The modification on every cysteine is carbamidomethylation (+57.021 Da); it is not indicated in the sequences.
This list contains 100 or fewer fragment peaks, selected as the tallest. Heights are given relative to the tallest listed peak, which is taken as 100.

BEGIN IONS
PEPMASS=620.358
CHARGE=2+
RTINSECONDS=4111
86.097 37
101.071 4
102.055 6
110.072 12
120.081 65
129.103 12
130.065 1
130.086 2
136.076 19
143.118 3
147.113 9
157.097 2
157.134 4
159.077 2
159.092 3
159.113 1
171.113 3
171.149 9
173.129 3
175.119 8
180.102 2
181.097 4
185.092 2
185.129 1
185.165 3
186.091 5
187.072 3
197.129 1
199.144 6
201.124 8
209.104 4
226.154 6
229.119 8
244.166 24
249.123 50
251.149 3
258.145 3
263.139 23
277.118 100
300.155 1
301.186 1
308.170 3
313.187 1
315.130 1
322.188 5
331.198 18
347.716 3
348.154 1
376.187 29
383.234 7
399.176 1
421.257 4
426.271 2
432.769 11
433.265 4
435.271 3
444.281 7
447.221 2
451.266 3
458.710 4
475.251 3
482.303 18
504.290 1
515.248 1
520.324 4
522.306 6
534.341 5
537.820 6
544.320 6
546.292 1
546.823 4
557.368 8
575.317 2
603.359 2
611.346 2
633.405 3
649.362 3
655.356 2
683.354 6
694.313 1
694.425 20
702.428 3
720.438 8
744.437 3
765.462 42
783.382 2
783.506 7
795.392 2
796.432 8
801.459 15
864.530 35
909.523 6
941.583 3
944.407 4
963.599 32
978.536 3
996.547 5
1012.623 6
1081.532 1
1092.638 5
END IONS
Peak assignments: 147.113 is y(1) +K; 244.166 is y(2) +P; 331.198 is y(3) +S; 444.281 is y(4) +L; 557.368 is y(5) +L; 694.425 is y(6) +H; 347.716 is y(6)++; 765.462 is y(7) +A; 383.234 is y(7)++; 864.530 is y(8) +V; 432.769 is y(8)++; 963.599 is y(9) +V; 482.303 is y(9)++; 1092.638 is y(10) +E; 546.823 is y(10)++; 277.118 is b(2) +FE; 376.187 is b(3) +V; 475.251 is b(4) +V; 546.292 is b(5) +A; 683.354 is b(6) +H; 796.432 is b(7) +L; 909.523 is b(8) +L; 996.547 is b(9) +S; 129.103 is y(1)-H2O; 130.086 is y(1)-NH3; 226.154 is y(2)-H2O; 313.187 is y(3)-H2O; 426.271 is y(4)-H2O; 537.820 is y(10)-H2O++; 978.536 is b(9)-H2O; 249.123 is a(2); 655.356 is a(6); 143.118 is internal-VA-CO; 157.097 is internal-SP-CO; 171.113 is internal-VA; 171.149 is internal-VV-CO; 173.129 is internal-LS-CO; 185.092 is internal-SP; 199.144 is internal-VV; 201.124 is internal-LS; 209.104 is internal-AH; 229.119 is internal-EV; 251.149 is internal-HL; 308.170 is internal-VAH; 322.188 is internal-AHL; 421.257 is internal-VAHL; 435.271 is internal-AHLL; 451.266 is internal-HLLS; 86.097 is imm L/I; 102.055 is imm E; 110.072 is imm H; 120.081 is imm F
Candidates:
  FEVVAHLLSPK [99%]
Mods: none
Monoisotopic mass: 1238.7023 Da
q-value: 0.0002
Protein: NADH-quinone oxidoreductase subunit C (nuoC, A0A3G8M2V6)
Location: 72-82
Precursor neutral mass: 1238.701 Da

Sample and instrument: The sample was sourced from Methylocystis hydrogenophila. Conditions of this sample: strain: SC2; material: cells. The enzyme used for digestion was trypsin. Source instrument: Q Exactive.